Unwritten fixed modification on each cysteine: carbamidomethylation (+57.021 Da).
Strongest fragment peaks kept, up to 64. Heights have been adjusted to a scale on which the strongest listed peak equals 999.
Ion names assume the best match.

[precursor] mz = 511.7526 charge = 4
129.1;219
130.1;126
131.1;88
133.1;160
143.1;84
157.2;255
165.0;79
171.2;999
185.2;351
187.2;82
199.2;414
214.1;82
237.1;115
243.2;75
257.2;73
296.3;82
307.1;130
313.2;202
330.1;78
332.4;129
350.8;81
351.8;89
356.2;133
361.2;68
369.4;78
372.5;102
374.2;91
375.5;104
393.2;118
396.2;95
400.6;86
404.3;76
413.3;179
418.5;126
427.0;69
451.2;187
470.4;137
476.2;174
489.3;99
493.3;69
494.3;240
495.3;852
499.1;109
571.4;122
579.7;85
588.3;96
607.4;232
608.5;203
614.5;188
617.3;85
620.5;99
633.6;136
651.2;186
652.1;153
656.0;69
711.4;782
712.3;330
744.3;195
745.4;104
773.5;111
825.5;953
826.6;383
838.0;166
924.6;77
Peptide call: unidentified
Precursor neutral mass: 2042.981 Da

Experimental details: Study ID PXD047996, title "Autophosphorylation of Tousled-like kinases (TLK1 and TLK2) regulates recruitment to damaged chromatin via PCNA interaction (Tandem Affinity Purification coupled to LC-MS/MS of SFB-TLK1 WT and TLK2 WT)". The sample derives from Homo sapiens. Conditions of this sample: strain: HEK293T; material: cell lysate, soluble fraction; genotype: overexpression of SFB-tagged TLK1 wild type; treatment: bait SFB-TLK1; time: 24 hours after transfection; medium: DMEM with 10% fetal bovine serum; extract: tandem affinity purification (streptavidin, S-protein). Source instrument: Orbitrap Fusion. Expect fragment mass errors of up to 0.5 m/z.